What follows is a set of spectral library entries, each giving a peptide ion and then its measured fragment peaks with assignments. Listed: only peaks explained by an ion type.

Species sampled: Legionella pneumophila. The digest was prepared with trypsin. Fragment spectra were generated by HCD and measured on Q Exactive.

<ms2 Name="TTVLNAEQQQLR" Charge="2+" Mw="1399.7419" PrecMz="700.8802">
<x>173.129 175.108 175.119 185.092 185.165 186.087 201.123 203.103 213.160 228.134 284.160 288.203 302.171 327.203 387.260 397.245 415.255 416.261 512.272 544.321 583.309 655.352 672.379 801.422 872.459 969.475 986.502 1082.559 1099.586 1198.655</x>
<RelativeIntensity>52 19 22 55 15 5 22 35 10 8 100 13 36 6 4 7 7 14 6 20 4 6 36 53 57 14 100 8 55 16</RelativeIntensity>
<assignment>"int(TV-CO)" "a2" "y1" "b2-H2O" "int(VL-CO)" "int(NA)" "int(TV)" "b2" "int(VL)" "int(LN)" "b3-H2O" "y2" "b3" "int(VLN)" "a4" "b4-H2O" "b4" "y3" "b5-NH3" "y4" "b6-NH3" "y5-NH3" "y5" "y6" "y7" "y8-NH3" "y8" "y9-NH3" "y9" "y10"</assignment>
</ms2>
Chance of being right: 99%

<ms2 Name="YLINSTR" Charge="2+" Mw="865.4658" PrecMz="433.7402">
<x>136.076 175.119 189.087 228.134 249.160 277.155 346.173 363.198 460.216 477.242 572.316 573.299 590.326 703.410</x>
<RelativeIntensity>89 7 3 2 73 21 2 8 4 43 1 5 100 21</RelativeIntensity>
<assignment>"Y immonium" "y1" "int(ST)" "int(IN)" "a2" "b2" "y3-NH3" "y3" "y4-NH3" "y4" "y5-H2O" "b5-H2O" "y5" "y6"</assignment>
</ms2>
Chance of being right: 98%